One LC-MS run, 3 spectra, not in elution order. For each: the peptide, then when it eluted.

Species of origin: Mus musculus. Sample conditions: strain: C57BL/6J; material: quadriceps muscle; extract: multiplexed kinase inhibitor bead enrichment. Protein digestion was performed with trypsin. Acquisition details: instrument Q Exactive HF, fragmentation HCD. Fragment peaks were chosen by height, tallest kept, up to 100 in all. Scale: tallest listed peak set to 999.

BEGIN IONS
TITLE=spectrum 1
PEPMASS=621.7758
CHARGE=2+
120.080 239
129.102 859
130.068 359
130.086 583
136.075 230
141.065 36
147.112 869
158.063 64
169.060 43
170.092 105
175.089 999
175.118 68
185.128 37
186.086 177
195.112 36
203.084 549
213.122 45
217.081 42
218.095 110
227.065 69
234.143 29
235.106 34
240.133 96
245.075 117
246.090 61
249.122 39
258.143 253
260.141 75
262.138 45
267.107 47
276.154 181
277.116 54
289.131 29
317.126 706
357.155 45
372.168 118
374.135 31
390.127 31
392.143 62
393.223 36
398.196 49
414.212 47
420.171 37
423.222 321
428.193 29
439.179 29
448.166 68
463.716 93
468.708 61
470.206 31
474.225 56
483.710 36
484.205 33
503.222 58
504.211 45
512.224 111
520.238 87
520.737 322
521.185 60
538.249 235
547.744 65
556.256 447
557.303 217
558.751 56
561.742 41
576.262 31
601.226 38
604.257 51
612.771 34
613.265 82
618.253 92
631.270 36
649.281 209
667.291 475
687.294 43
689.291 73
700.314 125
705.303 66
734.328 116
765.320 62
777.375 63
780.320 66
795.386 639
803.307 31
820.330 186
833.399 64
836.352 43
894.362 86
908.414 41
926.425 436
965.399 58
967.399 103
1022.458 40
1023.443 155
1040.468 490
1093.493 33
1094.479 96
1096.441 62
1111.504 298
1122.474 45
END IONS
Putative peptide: MANMKEDFEK
How sure: confident
Assignments: 120.080 is imm. F, 129.102 is y1-H2O, 130.086 is y1-NH3, 147.112 is y1, 175.089 is a2, 186.086 is int AN, 203.084 is b2, 217.081 is int ED-CO, 218.095 is int NM-CO, 227.065 is int ED-H2O, 245.075 is int ED, 246.090 is int NM, 249.122 is int FE-CO, 258.143 is y2-H2O, 260.141 is int MK, 276.154 is y2, 277.116 is int FE, 289.131 is a3, 317.126 is b3, 374.135 is int EDF-H2O, 392.143 is int EDF, 398.196 is y6++, 420.171 is a4, 423.222 is y3, 448.166 is b4, 463.716 is y7++, 484.205 is b8++, 503.222 is int NMKE, 504.211 is int MKED, 512.224 is y8-NH3++, 520.238 is y4-H2O, 520.737 is y8++, 521.185 is int EDFE, 538.249 is y4, 547.744 is y9-NH3++, 556.256 is y9++, 576.262 is b5, 612.771 is precursor-H2O++, 613.265 is precursor-NH3++, 649.281 is y5-H2O, 667.291 is y5, 687.294 is b6-H2O, 705.303 is b6, 777.375 is y6-H2O, 795.386 is y6, 803.307 is b7-NH3, 820.330 is b7, 908.414 is y7-H2O, 926.425 is y7, 967.399 is b8, 1022.458 is y8-H2O, 1023.443 is y8-NH3, 1040.468 is y8, 1093.493 is y9-H2O, 1094.479 is y9-NH3, 1096.441 is b9, 1111.504 is y9
RT (min): 34.8

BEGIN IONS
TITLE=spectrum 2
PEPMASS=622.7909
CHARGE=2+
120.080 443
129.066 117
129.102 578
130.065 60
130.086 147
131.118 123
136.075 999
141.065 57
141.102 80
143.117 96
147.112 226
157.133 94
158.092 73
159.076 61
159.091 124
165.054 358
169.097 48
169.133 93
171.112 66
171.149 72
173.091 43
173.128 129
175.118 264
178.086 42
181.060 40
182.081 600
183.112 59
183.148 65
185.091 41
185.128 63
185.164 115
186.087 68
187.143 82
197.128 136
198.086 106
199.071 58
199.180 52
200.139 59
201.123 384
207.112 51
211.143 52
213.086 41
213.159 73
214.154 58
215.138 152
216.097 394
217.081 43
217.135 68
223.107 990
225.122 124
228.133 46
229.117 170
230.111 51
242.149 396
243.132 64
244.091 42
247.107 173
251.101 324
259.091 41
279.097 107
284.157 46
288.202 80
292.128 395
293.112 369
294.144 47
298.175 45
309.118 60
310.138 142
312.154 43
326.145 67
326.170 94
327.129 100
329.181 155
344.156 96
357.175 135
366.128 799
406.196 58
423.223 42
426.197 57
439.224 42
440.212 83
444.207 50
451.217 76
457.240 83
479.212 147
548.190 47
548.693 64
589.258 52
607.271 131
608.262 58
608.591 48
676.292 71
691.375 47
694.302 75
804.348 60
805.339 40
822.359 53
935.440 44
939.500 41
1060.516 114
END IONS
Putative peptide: SYDLQSQLQY
How sure: confident
Assignments: 136.075 is imm. Y, 182.081 is y1, 223.107 is a2, 251.101 is b2, 292.128 is y2-H2O, 293.112 is y2-NH3, 310.138 is y2, 326.145 is int QSQ-H2O, 329.181 is int LQS, 344.156 is int QSQ, 357.175 is int DLQ, 366.128 is b3, 406.196 is y3-NH3, 423.223 is y3, 444.207 is int DLQS, 451.217 is a4, 457.240 is int LQSQ, 479.212 is b4, 589.258 is b5-H2O, 607.271 is b5, 676.292 is b6-H2O, 694.302 is b6, 804.348 is b7-H2O, 805.339 is b7-NH3, 822.359 is b7, 935.440 is b8
RT (min): 83.4

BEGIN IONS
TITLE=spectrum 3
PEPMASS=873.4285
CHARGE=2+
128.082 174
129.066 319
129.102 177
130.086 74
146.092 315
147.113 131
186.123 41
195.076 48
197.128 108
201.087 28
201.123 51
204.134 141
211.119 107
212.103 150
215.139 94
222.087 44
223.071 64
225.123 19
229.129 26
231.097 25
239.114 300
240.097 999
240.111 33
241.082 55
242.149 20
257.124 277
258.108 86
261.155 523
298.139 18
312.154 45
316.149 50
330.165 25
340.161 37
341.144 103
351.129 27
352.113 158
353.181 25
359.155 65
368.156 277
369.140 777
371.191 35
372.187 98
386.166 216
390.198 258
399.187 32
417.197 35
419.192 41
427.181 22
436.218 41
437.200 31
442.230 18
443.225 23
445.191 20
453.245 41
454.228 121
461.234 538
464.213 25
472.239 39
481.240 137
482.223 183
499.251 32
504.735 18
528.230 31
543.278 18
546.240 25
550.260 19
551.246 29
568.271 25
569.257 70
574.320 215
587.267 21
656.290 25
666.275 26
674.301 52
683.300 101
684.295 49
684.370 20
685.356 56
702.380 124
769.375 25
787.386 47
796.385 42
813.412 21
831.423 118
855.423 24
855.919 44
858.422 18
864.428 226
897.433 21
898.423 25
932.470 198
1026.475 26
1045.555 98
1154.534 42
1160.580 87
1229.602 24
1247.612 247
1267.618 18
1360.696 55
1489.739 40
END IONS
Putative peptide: QQEISDLTEQIAEGGK
How sure: confident
Assignments: 129.102 is y1-H2O, 130.086 is y1-NH3, 147.113 is y1, 186.123 is y2-H2O, 197.128 is int LT-H2O, 201.087 is int AE, 201.123 is int IS, 204.134 is y2, 215.139 is int LT, 229.129 is a2, 231.097 is int TE, 239.114 is b2-H2O, 240.097 is b2-NH3, 242.149 is int QI, 257.124 is b2, 258.108 is int QE, 261.155 is y3, 298.139 is int ISD-H2O, 312.154 is int EIS-H2O, 316.149 is int ISD, 330.165 is int EIS, 341.144 is int TEQ-H2O, 353.181 is int QEI-H2O, 359.155 is int TEQ, 368.156 is b3-H2O, 369.140 is b3-NH3, 371.191 is int QEI, 372.187 is y4-H2O, 386.166 is b3, 390.198 is y4, 417.197 is int SDLT, 442.230 is int EQIA, 443.225 is y5-H2O, 445.191 is int EISD, 461.234 is y5, 472.239 is int LTEQ, 481.240 is b4-H2O, 482.223 is b4-NH3, 499.251 is b4, 568.271 is b5-H2O, 569.257 is b5-NH3, 574.320 is y6, 683.300 is b6-H2O, 684.370 is y7-H2O, 685.356 is y7-NH3, 702.380 is y7, 796.385 is b7-H2O, 813.412 is y8-H2O, 831.423 is y8, 864.428 is precursor-H2O++, 897.433 is b8-H2O, 898.423 is b8-NH3, 932.470 is y9, 1026.475 is b9-H2O, 1045.555 is y10, 1154.534 is b10-H2O, 1160.580 is y11, 1229.602 is y12-H2O, 1247.612 is y12, 1267.618 is b11-H2O, 1360.696 is y13, 1489.739 is y14
RT (min): 116.6